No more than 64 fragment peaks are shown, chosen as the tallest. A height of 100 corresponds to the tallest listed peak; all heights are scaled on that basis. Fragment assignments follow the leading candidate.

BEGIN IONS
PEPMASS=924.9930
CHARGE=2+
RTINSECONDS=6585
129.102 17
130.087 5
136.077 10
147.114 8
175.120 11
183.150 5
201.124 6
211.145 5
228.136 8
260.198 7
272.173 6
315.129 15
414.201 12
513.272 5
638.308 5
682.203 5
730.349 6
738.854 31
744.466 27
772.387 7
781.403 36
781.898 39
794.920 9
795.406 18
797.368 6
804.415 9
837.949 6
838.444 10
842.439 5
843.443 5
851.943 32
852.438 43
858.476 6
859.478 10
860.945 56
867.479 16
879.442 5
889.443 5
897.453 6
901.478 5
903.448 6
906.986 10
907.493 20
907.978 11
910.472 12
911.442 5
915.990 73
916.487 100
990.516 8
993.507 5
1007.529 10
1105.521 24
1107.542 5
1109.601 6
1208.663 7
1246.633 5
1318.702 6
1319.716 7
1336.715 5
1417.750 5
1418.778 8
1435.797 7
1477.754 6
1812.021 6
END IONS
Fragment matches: 147.114 (y(1)); 260.198 (y(2)); 744.466 (y(7)); 897.453 (y(8)); 1109.601 (y(10)); 1208.663 (y(11)); 1336.715 (y(12)); 1435.797 (y(13)); 867.479 (y(16)++); 315.129 (b(3)); 414.201 (b(4)); 513.272 (b(5)); 1105.521 (b(10)); 129.102 (y(1)-H2O); 130.087 (y(1)-NH3); 879.442 (y(8)-H2O); 993.507 (y(9)-NH3); 1318.702 (y(12)-H2O); 1319.716 (y(12)-NH3); 1417.750 (y(13)-H2O); 1418.778 (y(13)-NH3); 858.476 (y(16)-H2O++); 915.990 (precursor-H2O++); 916.487 (precursor-NH3++); 201.124 (internal LS); 228.136 (internal QV)
Best candidate: DAQVVQVVLDGLSNILK with a calcium ion in place of two protons (+37.947 Da) (unlocalised)
Estimated probability: 90%
Protein: Importin subunit alpha-3 (KPNA4, O00629)
Position in protein: 424-440
Species: Homo sapiens
Observed mass: 1847.971 Da

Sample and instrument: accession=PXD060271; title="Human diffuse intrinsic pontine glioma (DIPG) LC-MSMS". This one is from Homo sapiens. Recorded for this sample: material: cells; extract: anti-Flag immunoprecipitation. Proteolytic enzyme: trypsin. MS instrument: Q Exactive HF | fragmentation: HCD.